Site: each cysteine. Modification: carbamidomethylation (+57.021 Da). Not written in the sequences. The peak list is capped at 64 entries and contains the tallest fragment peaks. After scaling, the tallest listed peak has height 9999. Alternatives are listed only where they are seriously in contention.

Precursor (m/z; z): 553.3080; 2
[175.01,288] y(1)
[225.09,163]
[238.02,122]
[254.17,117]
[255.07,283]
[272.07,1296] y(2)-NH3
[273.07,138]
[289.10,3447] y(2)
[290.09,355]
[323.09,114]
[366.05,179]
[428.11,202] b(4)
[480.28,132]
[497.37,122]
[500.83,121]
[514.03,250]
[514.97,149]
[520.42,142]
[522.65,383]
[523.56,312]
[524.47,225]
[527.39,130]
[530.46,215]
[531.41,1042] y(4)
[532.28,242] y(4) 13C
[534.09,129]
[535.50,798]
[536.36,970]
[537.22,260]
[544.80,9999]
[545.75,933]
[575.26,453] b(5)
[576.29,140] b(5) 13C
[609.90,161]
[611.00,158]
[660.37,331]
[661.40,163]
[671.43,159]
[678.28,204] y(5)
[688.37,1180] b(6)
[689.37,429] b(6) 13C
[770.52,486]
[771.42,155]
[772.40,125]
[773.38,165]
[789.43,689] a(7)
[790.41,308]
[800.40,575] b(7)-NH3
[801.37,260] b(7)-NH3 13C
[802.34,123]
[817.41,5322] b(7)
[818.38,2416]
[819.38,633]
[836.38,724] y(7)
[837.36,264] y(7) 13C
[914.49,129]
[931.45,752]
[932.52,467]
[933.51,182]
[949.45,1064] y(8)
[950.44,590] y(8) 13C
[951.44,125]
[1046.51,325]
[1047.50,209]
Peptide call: RLGTFLENR 99%
Elemental formula: C48H80N16O14
Mass error: -2.3 ppm
Intensity explained: 43%
Bond coverage: 7 of 8
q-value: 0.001
Organism: Homo sapiens
Specificity: one end was not made by the enzyme

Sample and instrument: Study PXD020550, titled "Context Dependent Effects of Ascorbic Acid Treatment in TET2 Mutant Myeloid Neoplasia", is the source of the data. Origin (species): Homo sapiens. The digesting enzyme was trypsin. Instrument: LTQ Orbitrap Elite; fragmentation: CID. Expect fragment mass errors of up to 0.5 m/z.